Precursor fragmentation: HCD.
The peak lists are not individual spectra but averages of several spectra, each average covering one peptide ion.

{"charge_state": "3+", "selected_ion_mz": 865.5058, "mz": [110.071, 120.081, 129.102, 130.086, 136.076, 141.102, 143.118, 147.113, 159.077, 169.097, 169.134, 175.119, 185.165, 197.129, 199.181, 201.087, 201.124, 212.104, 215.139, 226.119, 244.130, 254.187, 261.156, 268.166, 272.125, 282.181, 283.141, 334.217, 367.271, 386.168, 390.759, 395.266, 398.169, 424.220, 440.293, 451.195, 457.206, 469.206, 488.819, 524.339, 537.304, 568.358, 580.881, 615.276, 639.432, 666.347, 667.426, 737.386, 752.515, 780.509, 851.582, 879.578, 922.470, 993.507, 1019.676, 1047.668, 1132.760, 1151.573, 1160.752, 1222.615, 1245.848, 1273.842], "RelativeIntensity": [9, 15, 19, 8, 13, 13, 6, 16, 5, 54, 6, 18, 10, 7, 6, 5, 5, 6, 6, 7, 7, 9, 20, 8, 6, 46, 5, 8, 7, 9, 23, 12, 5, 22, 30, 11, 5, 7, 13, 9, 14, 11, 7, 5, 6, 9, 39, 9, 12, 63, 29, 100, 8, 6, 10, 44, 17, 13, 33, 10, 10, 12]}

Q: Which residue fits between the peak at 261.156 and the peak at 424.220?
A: The distance between the peaks is 163.064, which fits the residue mass of tyrosine (Y), 163.063.

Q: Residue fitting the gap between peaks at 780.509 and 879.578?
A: The spacing comes out at 99.069. That corresponds to valine (V), residue mass 99.068.

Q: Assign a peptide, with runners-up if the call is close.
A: RNILAVIVPALLVAGTANAAEIYNK
Assignment confidence: very high, 99%

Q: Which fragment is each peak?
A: 147.113 is y1+, 261.156 is y2+, 424.220 is y3+, 537.304 is y4+, 666.347 is y5+, 737.386 is y6+, 922.470 is y8+, 993.507 is y9+, 1151.573 is y11+, 1222.615 is y12+, 568.358 is b5+, 667.426 is b6+, 334.217 is b6++, 780.509 is b7+, 390.759 is b7++, 879.578 is b8+, 440.293 is b8++, 488.819 is b9++, 1047.668 is b10+, 524.339 is b10++, 1160.752 is b11+, 580.881 is b11++, 1273.842 is b12+, 129.102 is y1-H2O+, 130.086 is y1-NH3+, 244.130 is y2-NH3+, 639.432 is a6+, 752.515 is a7+, 851.582 is a8+, 1019.676 is a10+, 1132.760 is a11+, 1245.848 is a12+, 141.102 is int PA-CO, 159.077 is int GT, 169.097 is int PA, 169.134 is int VP-CO, 197.129 is int VP, 201.087 is int AE, 268.166 is int VPA, 272.125 is int AAE, 282.181 is int PAL, 386.168 is int NAAE, 395.266 is int PALL